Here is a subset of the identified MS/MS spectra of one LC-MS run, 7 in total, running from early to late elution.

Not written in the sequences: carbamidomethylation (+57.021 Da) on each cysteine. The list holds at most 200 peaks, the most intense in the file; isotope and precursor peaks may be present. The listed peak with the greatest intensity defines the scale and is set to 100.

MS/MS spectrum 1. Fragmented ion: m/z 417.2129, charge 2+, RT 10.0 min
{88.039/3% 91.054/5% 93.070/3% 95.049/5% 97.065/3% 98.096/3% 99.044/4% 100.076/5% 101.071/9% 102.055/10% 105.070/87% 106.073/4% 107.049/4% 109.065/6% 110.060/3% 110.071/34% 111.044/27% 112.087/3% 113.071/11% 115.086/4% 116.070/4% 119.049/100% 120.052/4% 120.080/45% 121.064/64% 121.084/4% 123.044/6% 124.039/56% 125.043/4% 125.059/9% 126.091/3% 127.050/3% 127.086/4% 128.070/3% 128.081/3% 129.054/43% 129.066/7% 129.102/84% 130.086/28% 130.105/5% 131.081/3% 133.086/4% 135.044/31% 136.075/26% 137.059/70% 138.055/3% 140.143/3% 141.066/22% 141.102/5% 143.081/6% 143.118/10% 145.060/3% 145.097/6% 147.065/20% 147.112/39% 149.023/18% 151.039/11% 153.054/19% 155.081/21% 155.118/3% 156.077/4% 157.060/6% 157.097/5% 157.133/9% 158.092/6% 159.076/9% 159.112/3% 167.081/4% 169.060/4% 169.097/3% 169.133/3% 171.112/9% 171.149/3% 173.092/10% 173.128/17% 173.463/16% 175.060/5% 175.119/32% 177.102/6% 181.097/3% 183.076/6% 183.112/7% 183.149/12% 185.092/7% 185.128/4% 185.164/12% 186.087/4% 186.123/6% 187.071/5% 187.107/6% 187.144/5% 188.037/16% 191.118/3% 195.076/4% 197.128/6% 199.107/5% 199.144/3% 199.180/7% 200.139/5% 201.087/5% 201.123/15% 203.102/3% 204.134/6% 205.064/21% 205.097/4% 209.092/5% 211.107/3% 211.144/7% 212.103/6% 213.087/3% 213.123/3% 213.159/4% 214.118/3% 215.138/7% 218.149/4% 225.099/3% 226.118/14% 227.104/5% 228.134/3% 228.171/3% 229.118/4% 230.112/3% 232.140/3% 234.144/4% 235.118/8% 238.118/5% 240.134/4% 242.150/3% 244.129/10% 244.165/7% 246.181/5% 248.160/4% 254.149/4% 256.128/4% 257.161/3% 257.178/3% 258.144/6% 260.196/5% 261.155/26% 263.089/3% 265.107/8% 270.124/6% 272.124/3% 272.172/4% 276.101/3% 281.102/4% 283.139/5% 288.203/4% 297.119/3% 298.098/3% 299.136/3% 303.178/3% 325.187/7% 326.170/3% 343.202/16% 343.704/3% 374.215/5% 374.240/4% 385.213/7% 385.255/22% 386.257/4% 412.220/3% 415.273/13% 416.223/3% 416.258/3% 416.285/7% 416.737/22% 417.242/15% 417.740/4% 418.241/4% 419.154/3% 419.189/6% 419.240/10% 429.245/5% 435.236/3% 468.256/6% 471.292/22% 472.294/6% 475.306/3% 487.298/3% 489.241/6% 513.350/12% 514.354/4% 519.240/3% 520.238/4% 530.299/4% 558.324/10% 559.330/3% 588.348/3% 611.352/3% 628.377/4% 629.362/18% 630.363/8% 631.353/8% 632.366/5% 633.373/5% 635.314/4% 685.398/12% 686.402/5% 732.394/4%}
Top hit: GM[Oxidation]ASPINK
How sure: strong
Assignments:
  129.10 y1-18
  130.09 y1-17
  130.11 y1-18 13C
  141.07 b2-64
  147.11 y1
  205.06 b2
  212.10 b3-64
  244.13 y2-17
  261.16 y2
  276.10 b3
  299.14 b4-64
  374.24 y3
  385.21 parent-64^2+
  471.29 y4
  472.29 y4 13C
  558.32 y5
  559.33 y5 13C
  611.35 y6-18
  629.36 y6
  630.36 y6 13C

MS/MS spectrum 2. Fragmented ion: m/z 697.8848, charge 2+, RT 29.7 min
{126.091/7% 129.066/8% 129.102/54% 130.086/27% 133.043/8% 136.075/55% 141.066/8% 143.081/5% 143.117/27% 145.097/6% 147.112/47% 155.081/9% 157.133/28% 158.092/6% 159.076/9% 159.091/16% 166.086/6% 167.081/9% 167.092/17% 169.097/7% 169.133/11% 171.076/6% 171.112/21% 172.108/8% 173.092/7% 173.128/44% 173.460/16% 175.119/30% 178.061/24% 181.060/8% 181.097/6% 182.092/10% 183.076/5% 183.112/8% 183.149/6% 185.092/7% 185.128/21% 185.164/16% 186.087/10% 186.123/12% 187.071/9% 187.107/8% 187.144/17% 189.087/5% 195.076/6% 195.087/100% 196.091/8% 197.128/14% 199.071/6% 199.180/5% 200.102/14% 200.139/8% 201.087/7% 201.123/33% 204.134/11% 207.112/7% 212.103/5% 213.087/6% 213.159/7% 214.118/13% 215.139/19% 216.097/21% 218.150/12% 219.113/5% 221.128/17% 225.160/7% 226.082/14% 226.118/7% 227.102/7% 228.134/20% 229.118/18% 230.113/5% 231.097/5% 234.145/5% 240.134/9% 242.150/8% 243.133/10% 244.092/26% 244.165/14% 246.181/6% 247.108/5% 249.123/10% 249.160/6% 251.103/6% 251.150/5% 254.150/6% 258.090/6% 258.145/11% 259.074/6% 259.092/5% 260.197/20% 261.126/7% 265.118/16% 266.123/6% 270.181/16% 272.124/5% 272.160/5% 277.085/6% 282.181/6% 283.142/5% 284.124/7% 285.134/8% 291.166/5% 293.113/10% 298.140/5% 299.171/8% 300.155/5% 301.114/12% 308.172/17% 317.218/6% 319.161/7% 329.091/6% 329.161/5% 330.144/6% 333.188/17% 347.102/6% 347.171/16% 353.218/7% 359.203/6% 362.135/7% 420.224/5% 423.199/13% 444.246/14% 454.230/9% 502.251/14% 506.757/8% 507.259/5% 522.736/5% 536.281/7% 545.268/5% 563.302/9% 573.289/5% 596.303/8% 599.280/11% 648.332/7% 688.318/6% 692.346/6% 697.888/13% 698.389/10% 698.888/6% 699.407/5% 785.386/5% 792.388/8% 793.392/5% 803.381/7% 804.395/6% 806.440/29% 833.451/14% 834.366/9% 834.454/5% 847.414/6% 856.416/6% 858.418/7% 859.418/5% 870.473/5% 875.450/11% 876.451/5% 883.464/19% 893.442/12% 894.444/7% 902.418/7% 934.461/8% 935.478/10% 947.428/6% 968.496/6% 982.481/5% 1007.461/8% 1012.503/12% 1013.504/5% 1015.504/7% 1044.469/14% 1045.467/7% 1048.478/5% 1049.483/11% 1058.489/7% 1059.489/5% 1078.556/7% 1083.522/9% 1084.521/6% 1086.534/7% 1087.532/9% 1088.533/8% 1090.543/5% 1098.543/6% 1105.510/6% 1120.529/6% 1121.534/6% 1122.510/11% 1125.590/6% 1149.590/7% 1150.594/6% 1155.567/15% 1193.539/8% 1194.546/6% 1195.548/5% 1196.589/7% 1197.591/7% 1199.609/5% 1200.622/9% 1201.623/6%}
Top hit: GLVLHQDSIDAVK
How sure: strong
Assignments:
  129.10 y1-18
  130.09 y1-17
  143.12 a2
  147.11 y1
  171.11 b2
  246.18 y2
  270.18 b3
  308.17 y6-17^2+
  317.22 y3
  506.76 y9^2+
  507.26 y9^2+ 13C
  563.30 y10^2+
  697.89 parent^2+
  698.39 parent^2+ 13C
  698.89 parent^2+ 13C2
  858.42 y8-17
  859.42 y8-17 13C
  875.45 y8
  876.45 y8 13C
  1012.50 y9
  1013.50 y9 13C
  1078.56 b10
  1125.59 y10
  1149.59 b11
  1150.59 b11 13C

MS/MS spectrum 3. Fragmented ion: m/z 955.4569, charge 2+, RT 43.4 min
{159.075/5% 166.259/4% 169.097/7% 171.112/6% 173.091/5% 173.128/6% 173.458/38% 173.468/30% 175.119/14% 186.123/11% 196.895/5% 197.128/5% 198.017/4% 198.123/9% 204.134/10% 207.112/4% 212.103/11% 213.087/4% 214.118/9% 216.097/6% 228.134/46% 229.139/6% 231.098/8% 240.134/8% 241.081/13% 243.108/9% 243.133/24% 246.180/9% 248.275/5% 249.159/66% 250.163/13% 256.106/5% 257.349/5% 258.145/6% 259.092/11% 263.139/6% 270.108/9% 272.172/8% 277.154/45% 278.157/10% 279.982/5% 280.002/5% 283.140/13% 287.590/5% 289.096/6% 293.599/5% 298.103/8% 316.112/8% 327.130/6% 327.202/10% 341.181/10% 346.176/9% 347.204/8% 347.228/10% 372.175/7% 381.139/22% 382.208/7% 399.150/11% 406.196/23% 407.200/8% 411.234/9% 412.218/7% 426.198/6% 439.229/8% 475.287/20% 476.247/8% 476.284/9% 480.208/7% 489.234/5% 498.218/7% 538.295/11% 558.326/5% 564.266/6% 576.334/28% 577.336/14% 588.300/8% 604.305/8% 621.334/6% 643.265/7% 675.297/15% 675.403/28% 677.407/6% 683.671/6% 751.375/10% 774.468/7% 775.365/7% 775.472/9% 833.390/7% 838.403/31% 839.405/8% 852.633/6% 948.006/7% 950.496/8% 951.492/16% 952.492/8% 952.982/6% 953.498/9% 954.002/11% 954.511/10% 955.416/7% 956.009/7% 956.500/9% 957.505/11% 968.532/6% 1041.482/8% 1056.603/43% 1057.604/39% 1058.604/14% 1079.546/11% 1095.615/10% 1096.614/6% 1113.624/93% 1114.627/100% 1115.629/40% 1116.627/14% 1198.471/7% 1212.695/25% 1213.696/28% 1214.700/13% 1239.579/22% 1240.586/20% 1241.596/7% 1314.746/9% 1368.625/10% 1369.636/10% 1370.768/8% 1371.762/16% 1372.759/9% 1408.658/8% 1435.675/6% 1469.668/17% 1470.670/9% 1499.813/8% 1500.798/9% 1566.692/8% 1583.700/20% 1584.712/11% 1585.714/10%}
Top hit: INVNTECQLSFQEATR
How sure: very strong
Assignments:
  175.12 y1
  228.13 b2
  229.14 b2 13C
  327.20 b3
  347.20 y3
  476.25 y4
  604.31 y5
  751.38 y6
  833.39 y14-17^2+
  838.40 y7
  839.41 y7 13C
  951.49 y8
  952.49 y8 13C
  953.50 y8 13C2
  1079.55 y9
  1239.58 y10
  1240.59 y10 13C
  1241.60 y10 13C2
  1368.63 y11
  1369.64 y11 13C
  1469.67 y12
  1470.67 y12 13C
  1566.69 y13-17
  1583.70 y13
  1584.71 y13 13C
  1585.71 y13 13C2

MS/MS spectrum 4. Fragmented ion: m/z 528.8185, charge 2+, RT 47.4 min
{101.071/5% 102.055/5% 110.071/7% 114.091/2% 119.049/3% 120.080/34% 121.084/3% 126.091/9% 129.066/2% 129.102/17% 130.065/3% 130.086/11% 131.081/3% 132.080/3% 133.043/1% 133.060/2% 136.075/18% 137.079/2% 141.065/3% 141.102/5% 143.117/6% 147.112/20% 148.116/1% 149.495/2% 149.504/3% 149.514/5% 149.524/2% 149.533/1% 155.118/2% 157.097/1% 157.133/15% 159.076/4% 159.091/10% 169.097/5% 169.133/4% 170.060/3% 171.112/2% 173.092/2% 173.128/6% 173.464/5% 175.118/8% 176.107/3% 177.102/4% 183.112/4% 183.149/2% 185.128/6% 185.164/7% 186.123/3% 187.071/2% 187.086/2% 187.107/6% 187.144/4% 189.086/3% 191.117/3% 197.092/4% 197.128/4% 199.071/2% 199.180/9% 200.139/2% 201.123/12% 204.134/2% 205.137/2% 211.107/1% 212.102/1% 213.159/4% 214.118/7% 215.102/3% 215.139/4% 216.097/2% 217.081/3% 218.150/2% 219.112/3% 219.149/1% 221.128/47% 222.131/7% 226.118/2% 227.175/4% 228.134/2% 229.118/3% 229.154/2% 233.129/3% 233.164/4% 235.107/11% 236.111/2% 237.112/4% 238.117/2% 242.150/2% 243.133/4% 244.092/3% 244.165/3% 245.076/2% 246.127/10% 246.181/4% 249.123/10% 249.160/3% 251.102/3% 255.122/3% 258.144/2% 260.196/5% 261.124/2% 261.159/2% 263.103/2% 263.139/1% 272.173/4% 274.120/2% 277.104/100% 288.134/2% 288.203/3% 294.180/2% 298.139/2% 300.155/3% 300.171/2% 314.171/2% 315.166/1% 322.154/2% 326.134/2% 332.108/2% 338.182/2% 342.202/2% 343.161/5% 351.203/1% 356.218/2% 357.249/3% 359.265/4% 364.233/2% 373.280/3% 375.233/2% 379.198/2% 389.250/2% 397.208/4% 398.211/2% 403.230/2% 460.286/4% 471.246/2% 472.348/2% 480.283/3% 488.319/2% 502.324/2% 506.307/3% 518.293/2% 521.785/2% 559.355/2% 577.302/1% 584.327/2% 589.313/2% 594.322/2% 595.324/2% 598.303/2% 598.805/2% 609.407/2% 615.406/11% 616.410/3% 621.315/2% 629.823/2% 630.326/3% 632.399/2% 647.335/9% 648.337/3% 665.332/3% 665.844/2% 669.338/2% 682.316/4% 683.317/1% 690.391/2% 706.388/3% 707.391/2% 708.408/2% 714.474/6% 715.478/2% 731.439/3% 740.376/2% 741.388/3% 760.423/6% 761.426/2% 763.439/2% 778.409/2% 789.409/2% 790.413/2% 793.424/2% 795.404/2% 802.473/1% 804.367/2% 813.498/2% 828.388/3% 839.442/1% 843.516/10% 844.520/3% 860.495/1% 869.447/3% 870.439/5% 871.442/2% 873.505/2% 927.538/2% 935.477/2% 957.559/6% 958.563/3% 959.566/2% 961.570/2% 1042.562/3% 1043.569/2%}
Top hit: VNEVLEIIK
How sure: strong
Assignments:
  102.06 imm(E)
  129.10 y1-18
  130.09 y1-17
  147.11 y1
  148.12 y1 13C
  186.12 a2
  197.09 b2-17
  214.12 b2
  260.20 y2
  315.17 a3
  326.13 b3-17
  343.16 b3
  373.28 y3
  502.32 y4
  615.41 y5
  616.41 y5 13C
  714.47 y6
  715.48 y6 13C
  843.52 y7
  844.52 y7 13C
  957.56 y8
  958.56 y8 13C
  959.57 y8 13C2

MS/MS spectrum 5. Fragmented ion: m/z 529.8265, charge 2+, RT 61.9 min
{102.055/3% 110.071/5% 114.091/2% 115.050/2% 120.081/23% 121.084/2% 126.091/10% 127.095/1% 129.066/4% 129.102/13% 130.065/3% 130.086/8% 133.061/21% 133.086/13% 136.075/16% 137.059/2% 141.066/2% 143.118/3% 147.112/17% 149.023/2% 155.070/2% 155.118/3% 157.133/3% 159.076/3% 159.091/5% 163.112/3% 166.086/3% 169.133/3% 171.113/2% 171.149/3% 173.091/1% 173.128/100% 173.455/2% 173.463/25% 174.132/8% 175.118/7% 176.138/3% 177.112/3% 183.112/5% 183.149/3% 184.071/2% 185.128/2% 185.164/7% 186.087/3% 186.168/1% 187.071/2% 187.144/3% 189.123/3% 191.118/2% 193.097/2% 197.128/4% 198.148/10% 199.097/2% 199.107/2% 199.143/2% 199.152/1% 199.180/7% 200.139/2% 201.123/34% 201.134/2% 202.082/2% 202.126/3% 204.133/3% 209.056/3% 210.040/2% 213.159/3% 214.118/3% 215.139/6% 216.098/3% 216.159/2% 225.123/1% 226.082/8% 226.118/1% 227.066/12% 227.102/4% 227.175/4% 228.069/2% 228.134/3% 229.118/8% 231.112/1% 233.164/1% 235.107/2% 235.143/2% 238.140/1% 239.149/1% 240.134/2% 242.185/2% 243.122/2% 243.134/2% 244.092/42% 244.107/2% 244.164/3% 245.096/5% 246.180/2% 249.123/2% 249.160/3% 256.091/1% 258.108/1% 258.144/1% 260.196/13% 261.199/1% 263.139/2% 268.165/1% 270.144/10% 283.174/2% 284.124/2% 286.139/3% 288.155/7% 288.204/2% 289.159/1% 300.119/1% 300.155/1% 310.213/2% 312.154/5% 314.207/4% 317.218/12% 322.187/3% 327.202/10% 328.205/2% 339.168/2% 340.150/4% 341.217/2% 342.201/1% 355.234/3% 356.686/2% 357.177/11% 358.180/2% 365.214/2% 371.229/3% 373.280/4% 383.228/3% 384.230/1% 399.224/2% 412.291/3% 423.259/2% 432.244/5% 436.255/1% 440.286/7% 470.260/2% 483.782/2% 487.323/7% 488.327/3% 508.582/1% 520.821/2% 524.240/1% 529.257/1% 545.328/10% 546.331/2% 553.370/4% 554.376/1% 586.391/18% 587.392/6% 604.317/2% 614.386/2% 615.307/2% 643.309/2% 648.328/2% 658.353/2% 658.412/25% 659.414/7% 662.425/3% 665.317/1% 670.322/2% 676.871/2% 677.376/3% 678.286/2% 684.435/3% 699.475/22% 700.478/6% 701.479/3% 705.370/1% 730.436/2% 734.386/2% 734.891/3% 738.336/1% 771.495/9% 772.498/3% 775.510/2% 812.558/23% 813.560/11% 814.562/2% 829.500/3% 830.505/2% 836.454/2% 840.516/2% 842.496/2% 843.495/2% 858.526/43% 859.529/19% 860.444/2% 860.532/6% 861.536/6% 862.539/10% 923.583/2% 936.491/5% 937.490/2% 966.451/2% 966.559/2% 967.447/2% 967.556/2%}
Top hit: SLSILIDGLK
How sure: very strong
Assignments:
  129.10 y1-18
  130.09 y1-17
  147.11 y1
  173.13 a2
  174.13 a2 13C
  183.11 b2-18
  201.12 b2
  202.13 b2 13C
  242.19 y2-18
  260.20 y2
  261.20 y2 13C
  270.14 b3-18
  286.14 internal IDG
  288.16 b3
  289.16 b3 13C
  314.21 internal LSI
  317.22 y3
  342.20 internal LID
  383.23 b4-18
  384.23 b4-18 13C
  399.22 internal LIDG
  432.24 y4
  520.82 parent-18^2+
  545.33 y5
  546.33 y5 13C
  658.41 y6
  659.41 y6 13C
  771.50 y7
  772.50 y7 13C
  840.52 y8-18
  858.53 y8
  859.53 y8 13C
  860.53 y8 13C2
  861.54 y8 13C3

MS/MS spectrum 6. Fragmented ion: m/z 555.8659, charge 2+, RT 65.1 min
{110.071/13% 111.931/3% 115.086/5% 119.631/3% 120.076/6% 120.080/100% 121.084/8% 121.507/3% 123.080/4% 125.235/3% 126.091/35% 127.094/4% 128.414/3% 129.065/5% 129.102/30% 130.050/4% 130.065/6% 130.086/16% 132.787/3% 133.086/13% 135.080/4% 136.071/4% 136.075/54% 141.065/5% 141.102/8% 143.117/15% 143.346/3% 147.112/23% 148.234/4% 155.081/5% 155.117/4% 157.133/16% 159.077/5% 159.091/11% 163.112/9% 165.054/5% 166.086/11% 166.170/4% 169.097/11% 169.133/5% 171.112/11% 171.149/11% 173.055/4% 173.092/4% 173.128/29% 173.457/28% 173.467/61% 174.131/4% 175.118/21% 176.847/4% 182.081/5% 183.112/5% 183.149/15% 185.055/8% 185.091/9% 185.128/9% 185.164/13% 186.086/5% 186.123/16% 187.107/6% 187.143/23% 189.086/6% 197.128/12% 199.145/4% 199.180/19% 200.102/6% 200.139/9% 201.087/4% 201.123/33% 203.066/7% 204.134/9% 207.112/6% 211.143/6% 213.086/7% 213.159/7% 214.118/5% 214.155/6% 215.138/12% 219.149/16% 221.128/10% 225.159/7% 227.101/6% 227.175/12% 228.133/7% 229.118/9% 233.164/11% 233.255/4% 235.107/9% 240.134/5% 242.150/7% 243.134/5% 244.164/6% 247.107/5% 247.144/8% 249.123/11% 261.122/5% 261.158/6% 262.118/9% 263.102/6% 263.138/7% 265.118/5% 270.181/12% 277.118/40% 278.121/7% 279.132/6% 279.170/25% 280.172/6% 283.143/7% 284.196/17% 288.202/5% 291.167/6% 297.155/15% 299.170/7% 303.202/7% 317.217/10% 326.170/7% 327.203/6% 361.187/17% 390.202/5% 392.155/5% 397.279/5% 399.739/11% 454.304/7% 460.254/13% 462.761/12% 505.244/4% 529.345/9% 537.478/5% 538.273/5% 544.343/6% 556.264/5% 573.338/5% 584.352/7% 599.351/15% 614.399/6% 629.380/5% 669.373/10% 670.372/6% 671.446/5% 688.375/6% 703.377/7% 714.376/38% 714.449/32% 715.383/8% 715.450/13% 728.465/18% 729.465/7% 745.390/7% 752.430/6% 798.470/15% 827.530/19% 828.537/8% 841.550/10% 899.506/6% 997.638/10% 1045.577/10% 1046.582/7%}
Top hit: LGIIGLGAIGVK
How sure: strong
Assignments:
  129.10 y1-18
  130.09 y1-17
  143.12 a2
  147.11 y1
  171.11 b2
  284.20 b3
  303.20 y3
  397.28 b4
  454.30 b5
  544.34 y6
  714.45 y8
  715.45 y8 13C
  827.53 y9
  828.54 y9 13C
  997.64 y11

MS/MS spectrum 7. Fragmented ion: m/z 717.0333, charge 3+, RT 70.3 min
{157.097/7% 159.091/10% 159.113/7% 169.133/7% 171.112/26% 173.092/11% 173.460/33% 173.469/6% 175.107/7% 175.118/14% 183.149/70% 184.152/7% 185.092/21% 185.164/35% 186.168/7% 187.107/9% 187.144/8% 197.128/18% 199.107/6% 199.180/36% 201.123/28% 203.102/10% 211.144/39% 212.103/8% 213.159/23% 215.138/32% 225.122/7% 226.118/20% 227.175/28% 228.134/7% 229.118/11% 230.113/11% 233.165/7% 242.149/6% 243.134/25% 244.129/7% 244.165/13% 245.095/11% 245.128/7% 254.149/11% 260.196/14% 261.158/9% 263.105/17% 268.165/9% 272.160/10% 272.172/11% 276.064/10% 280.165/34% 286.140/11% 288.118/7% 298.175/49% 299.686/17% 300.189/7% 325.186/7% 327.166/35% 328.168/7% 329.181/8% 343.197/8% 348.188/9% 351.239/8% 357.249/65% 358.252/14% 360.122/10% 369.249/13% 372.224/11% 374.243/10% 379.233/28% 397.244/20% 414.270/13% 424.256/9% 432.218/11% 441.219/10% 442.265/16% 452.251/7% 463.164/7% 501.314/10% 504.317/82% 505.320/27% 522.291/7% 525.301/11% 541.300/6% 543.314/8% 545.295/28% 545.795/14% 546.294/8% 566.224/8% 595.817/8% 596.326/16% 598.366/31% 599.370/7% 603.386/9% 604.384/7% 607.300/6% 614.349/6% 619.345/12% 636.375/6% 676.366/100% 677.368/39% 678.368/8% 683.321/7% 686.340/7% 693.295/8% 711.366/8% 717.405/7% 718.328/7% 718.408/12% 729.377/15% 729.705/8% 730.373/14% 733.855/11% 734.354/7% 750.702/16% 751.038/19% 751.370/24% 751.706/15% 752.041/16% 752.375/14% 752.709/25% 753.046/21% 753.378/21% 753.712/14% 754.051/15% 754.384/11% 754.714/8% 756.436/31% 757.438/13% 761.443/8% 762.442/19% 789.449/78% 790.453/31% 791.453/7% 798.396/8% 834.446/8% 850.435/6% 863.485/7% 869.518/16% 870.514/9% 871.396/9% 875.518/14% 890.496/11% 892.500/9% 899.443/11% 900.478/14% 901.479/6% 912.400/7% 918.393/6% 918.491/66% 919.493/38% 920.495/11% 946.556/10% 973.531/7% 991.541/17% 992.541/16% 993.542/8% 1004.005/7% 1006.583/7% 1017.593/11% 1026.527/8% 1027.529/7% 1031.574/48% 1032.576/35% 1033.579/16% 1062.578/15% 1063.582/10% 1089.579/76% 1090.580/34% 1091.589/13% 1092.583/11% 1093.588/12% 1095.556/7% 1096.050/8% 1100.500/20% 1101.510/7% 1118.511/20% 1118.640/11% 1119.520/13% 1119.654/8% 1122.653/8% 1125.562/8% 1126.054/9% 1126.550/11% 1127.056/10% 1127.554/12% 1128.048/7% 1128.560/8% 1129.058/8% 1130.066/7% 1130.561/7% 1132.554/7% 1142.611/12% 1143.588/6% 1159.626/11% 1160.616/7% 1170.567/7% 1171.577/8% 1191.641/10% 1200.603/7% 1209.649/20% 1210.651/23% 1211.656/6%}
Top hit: VATGLTADCTQLEIGDFPLK
How sure: very strong
Assignments:
  171.11 b2
  212.10 internal ATG-18
  230.11 internal ATG
  244.17 a3
  254.15 b3-18
  260.20 y2
  272.16 b3
  286.14 internal IGD
  288.12 internal TAD
  325.19 internal TQL-18
  329.18 b4
  343.20 internal TQL
  357.25 y3
  358.25 y3 13C
  414.27 a5
  424.26 b5-18
  442.27 b5
  504.32 y4
  505.32 y4 13C
  525.30 b6-18
  543.31 b6
  614.35 b7
  619.35 y5
  676.37 y6
  677.37 y6 13C
  678.37 y6 13C2
  729.38 b8
  789.45 y7
  790.45 y7 13C
  791.45 y7 13C2
  871.40 b9-18
  900.48 y8-18
  901.48 y8-18 13C
  918.49 y8
  919.49 y8 13C
  920.50 y8 13C2
  1031.57 y9
  1032.58 y9 13C
  1033.58 y9 13C2
  1100.50 b11-18
  1101.51 b11-18 13C
  1118.51 b11
  1119.52 b11 13C
  1142.61 y10-17
  1159.63 y10
Probably mixed in: AATTPEEVIDIFK (2+, m/z 717.38): b3 244.13, y4 522.29, y7 863.49, y9 1089.58

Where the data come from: The enzyme used for digestion was trypsin. The spectra come from Orbitrap Fusion, and fragmentation was by HCD.